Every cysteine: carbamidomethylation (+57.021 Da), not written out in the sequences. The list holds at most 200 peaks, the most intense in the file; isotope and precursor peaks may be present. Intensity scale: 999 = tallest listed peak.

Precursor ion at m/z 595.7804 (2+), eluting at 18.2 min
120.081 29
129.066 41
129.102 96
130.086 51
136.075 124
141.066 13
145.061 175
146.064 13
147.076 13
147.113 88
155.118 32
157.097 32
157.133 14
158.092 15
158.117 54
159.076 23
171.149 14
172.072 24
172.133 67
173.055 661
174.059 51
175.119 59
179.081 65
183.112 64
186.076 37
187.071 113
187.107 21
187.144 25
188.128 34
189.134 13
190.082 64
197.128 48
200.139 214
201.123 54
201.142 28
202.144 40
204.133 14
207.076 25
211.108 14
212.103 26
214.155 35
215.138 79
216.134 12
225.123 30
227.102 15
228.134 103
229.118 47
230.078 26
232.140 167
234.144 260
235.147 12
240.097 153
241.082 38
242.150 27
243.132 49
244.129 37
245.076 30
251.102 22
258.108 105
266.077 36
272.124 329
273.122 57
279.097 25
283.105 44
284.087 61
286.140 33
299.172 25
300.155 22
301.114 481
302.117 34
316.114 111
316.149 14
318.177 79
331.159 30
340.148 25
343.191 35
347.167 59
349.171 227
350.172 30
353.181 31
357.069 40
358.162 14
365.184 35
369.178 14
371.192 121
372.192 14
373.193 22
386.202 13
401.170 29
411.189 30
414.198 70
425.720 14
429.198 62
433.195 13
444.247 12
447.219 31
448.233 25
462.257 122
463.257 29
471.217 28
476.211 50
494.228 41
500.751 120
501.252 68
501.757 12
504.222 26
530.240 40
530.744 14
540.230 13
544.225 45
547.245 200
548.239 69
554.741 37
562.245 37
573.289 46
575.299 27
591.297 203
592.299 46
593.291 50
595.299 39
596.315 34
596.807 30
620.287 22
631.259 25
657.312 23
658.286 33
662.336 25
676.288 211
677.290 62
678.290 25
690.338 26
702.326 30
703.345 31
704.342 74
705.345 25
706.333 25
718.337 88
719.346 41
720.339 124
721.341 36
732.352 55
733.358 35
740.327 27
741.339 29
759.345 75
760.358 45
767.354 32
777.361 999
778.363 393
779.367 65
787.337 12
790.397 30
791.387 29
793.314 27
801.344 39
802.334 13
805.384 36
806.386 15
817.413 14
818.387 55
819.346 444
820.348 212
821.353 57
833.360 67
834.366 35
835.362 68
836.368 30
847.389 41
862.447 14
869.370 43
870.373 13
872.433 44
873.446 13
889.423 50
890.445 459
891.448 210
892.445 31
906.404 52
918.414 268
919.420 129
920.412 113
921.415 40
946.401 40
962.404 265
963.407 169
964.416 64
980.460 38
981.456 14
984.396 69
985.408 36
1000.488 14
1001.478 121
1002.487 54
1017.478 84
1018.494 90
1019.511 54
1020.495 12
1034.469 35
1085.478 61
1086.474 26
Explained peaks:
| m/z | ion |
|---|---|
| 147.113 | y1 +K |
| 234.144 | y2 +S |
| 349.171 | y3 +D |
| 462.257 | y4 +I |
| 591.297 | y5 +E |
| 720.339 | y6 +E |
| 777.361 | y7 +G |
| 890.445 | y8 +L |
| 1018.494 | y9 +Q |
| 173.055 | b1 +[+43.0058]-E |
| 301.114 | b2 +Q |
| 414.198 | b3 +L |
| 471.217 | b4 +G |
| 129.102 | y1-H2O |
| 130.086 | y1-NH3 |
| 216.134 | y2-H2O |
| 331.159 | y3-H2O |
| 444.247 | y4-H2O |
| 573.289 | y5-H2O |
| 702.326 | y6-H2O |
| 759.345 | y7-H2O |
| 872.433 | y8-H2O |
| 1000.488 | y9-H2O |
| 1001.478 | y9-NH3 |
| 500.751 | y9-H2O++ |
| 283.105 | b2-H2O |
| 284.087 | b2-NH3 |
| 145.061 | a1 |
| 273.122 | a2 |
| 386.202 | a3 |
| 159.076 | int(GE-CO) |
| 187.071 | int(GE) |
| 201.123 | int(ID-CO) |
| 214.155 | int(QL-CO) |
| 215.138 | int(EI-CO) |
| 225.123 | int(EI-H2O) |
| 229.118 | int(ID) |
| 242.150 | int(QL) |
| 243.132 | int(EI) |
| 299.172 | int(QLG) |
| 300.155 | int(LGE) |
| 316.114 | int(GEE) |
| 316.149 | int(IDS) |
| 340.148 | int(EID-H2O) |
| 358.162 | int(EID) |
| 429.198 | int(LGEE) |
| 146.064 | a1 isotope |
| 174.059 | b1 isotope |
| 235.147 | y2 isotope |
| 302.117 | b2 isotope |
| 350.172 | y3 isotope |
| 463.257 | y4 isotope |
| 501.252 | y9-H2O++ isotope |
| 501.757 | y9-H2O++ 2nd isotope |
| 592.299 | y5 isotope |
| 721.341 | y6 isotope |
| 778.363 | y7 isotope |
| 779.367 | y7 2nd isotope |
| 891.448 | y8 isotope |
| 892.445 | y8 2nd isotope |
| 1002.487 | y9-NH3 isotope |
Hits:
  [+43.0058]-EQLGEEIDSK: 99%
Error: -0.0 ppm
Explained intensity: 47%
Bonds covered: 9 of 9
Source protein: Nucleolar RNA helicase 2 (DDX21, Q9NR30)
Position in protein: 659-668
Organism: Homo sapiens
Observed mass: 1189.546 Da

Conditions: Biological source: Homo sapiens. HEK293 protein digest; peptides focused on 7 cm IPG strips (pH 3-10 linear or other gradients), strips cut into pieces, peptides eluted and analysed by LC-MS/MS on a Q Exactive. The sample: run type: fraction series; strain: HEK293; material: cells; fraction: 03. Digestion protease: trypsin. Tandem mass spectra were obtained by HCD.